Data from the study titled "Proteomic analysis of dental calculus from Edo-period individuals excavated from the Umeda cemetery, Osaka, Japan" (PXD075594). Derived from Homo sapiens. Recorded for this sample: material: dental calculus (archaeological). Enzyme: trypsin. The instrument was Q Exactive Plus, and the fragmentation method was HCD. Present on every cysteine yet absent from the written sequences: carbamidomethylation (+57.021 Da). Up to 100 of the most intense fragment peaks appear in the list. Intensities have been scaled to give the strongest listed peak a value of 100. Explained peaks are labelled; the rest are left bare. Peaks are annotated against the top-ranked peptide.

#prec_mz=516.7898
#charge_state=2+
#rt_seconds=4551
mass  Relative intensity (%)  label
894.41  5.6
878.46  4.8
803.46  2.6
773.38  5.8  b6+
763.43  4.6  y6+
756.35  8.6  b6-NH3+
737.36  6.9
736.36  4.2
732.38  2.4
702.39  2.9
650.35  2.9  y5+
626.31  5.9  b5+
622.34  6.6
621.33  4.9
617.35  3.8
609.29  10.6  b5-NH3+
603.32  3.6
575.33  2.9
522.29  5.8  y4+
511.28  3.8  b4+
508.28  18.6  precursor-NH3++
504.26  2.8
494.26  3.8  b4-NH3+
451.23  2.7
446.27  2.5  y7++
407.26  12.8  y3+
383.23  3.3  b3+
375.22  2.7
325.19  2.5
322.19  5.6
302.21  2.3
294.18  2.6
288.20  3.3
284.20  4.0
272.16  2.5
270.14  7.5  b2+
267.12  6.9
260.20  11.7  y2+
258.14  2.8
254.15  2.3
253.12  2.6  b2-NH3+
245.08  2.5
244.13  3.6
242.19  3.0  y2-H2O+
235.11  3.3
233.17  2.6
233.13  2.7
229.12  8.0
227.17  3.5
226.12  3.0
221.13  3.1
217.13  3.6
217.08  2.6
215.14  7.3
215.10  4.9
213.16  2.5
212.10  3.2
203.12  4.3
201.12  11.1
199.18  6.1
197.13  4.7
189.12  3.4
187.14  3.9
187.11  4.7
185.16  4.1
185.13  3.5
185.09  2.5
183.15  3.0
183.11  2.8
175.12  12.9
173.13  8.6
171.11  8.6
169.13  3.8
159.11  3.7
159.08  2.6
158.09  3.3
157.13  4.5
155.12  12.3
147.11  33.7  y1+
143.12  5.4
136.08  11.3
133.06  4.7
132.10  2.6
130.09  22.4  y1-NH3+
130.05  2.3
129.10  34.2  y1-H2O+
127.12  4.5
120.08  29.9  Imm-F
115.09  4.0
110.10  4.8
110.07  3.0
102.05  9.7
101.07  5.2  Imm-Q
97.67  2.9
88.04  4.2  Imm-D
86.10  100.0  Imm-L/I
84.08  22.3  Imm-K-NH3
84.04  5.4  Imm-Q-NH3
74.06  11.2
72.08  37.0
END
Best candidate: [+26.0157]-DKIQDFLK (highly likely, 90%)
PTMs: an acetaldehyde adduct on the N-terminus
Monoisotopic mass: 1031.5651 Da
Precursor error: -0.1 ppm
Matched intensity: 50%
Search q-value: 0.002
Protein's organism: Homo sapiens
Neutral mass: 1031.565 Da
Order not shown by the fragments: none